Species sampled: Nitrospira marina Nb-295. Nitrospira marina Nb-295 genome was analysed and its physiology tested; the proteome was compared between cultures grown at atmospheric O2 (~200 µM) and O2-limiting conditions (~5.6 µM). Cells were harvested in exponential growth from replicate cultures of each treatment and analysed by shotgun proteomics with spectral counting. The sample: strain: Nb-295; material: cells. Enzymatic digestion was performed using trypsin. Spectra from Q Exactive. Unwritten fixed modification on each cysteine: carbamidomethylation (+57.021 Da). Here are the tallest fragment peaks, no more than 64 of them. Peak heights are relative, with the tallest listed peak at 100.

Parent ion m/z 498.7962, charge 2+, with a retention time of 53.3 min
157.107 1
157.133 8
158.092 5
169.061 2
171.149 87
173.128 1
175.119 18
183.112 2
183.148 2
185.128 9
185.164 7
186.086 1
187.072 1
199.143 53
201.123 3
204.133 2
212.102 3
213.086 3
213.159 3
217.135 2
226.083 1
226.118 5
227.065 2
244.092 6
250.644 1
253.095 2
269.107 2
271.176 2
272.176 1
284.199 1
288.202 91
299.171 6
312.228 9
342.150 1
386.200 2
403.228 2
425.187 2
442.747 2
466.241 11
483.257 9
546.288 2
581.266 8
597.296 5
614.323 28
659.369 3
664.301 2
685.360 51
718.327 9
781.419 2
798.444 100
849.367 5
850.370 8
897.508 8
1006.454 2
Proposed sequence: VVLAVDQPR
Confidence: very strong, 99%
Other possibilities: n/a
Modified residues: none
Molecular formula: C44H77N13O13
Monoisotopic mass: 995.5764 Da
Share of listed intensity explained: 67%
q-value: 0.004
Source protein: Universal stress protein (NSPZN2_130046, A0ABM8R927)
Residues the ladder does not order: V5-P8
Peak labels: y(1)-H2O at 157.107, internal LA-CO at 157.133, y(1)-NH3 at 158.092, a(2) at 171.149, y(1) at 175.119, internal LA at 185.128, internal VL-CO at 185.164, b(2) at 199.143, internal VL at 213.159, internal QP at 226.118, internal DQ at 244.092, internal VLA at 284.199, b(3) at 312.228, y(5)-NH3 at 597.296, y(5) at 614.323, y(6) at 685.360, y(7)-NH3 at 781.419, y(7) at 798.444, y(8) at 897.508